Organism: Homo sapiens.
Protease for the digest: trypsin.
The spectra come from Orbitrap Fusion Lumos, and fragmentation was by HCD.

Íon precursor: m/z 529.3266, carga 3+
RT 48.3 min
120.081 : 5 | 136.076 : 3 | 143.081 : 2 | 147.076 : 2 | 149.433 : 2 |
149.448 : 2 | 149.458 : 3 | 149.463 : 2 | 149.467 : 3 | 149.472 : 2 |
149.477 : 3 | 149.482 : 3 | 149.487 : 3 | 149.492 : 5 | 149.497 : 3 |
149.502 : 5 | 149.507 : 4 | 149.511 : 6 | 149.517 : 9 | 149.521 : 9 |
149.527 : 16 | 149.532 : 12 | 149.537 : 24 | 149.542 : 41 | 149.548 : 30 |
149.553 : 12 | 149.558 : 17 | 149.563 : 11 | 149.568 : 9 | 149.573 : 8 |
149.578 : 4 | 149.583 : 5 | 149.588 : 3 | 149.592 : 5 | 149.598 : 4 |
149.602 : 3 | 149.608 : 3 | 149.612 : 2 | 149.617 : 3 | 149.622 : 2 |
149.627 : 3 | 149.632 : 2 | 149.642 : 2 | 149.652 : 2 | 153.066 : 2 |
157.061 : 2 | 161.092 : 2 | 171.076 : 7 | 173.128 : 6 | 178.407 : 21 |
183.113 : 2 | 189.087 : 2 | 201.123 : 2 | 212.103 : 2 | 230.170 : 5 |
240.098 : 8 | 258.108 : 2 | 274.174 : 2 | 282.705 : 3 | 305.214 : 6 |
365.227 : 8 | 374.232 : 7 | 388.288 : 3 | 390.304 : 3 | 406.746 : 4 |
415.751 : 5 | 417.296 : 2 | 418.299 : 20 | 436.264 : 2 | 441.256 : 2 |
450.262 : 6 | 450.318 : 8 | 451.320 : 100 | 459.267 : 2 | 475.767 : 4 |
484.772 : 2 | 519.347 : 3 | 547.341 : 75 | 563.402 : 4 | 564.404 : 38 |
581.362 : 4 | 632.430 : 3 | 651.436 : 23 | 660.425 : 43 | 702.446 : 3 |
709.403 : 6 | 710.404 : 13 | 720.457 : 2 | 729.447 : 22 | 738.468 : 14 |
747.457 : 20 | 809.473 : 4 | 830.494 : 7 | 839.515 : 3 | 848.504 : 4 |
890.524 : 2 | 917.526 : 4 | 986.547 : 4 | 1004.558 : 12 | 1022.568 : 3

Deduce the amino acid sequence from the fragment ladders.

The precursor sits at m/z 529.3266 with charge 3+, so the neutral mass is 1584.958 Da.

y series read C-terminus first; origin at water plus a proton (19.018):
y1 451.320: +432.302 = K(+304.21)
y2 564.404: +113.084 = L/I
y3 651.436: +87.032 = S
y4 738.468: +87.032 = S
y5 839.515: +101.047 = T
From: last y ion; to: whole peptide (MH+); difference: 746.45 = a gap, left open

Stepping through the b ions from the N-terminus, beginning from a proton (1.007):
b1 418.299: +417.292 = L/I with the terminal +304.21
b2 547.341: +129.042 = E
b3 660.425: +113.084 = L/I
b4 747.457: +87.032 = S
b5 848.504: +101.047 = T
b7 1022.568: +174.064 = tentatively S + S
Delta (MH+ - H2O - last b): 545.39 = a gap, perhaps K(+304.21) + L/I

The matched peptide is [TMTpro]-LEISTSSLK[TMTpro], calculated mass 1584.958 Da. Note that the steps do not separate L from I.

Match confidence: almost certain, 99%
Ion assignments:
int ST-CO: 161.092
int ST-H2O: 171.076
int IS-CO: 173.128
int IS-H2O: 183.113
int ST: 189.087
int IS: 201.123
y2++: 282.705
tag ion: 305.214
a1+: 390.304
b1+: 418.299
y1+: 451.320
a2+: 519.347
b2+: 547.341
y2+: 564.404
a3+: 632.430
y3+: 651.436
b3+: 660.425
y4-H2O+: 720.457
b4-H2O+: 729.447
y4+: 738.468
b4+: 747.457
b5-H2O+: 830.494
y5+: 839.515
b5+: 848.504
b6-H2O+: 917.526
b7-H2O+: 1004.558
b7+: 1022.568